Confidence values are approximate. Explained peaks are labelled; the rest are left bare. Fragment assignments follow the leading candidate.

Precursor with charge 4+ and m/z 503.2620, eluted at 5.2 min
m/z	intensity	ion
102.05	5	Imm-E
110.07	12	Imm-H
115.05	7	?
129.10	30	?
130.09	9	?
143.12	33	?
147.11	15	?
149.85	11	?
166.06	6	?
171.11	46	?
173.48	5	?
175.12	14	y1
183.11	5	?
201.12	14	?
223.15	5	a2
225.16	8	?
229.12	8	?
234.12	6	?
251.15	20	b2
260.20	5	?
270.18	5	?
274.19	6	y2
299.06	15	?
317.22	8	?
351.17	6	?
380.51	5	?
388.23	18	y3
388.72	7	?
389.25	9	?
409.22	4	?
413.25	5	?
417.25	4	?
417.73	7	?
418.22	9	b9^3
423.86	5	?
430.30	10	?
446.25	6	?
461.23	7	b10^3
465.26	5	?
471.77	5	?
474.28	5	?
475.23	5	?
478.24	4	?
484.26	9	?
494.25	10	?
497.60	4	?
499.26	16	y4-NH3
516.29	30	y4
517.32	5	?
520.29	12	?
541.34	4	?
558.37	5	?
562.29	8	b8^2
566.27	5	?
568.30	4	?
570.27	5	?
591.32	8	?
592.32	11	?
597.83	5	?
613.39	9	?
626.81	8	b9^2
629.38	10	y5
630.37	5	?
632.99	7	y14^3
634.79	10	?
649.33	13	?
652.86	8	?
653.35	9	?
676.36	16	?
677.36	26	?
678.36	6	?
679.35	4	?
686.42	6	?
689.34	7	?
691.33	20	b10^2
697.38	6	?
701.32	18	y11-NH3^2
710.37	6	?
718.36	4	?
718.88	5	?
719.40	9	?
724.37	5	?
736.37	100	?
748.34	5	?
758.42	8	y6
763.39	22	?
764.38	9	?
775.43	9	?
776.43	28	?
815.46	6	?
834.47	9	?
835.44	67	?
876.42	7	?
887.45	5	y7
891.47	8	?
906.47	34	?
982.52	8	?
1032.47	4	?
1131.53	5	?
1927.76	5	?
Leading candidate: LHVK[GG]EHQHEEIQNVR
How sure: confident, 99%
Also possible: none
Mods: a diglycine remnant of ubiquitin on K4
Monoisotopic mass: 2009.0191 Da
Precursor error: -0.1 ppm
Cleavages seen: 9 of 14
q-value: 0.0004
Protein: Atlastin-3 (Atl3, Q91YH5)
Protein's organism: Mus musculus
Neutral mass: 2009.019 Da

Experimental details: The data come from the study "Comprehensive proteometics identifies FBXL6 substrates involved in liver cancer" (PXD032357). The sample was sourced from Mus musculus. Sample details: material: liver tissue; health: hepatocellular carcinoma. The protease here was trypsin. Recorded with HCD fragmentation (instrument: Orbitrap Fusion).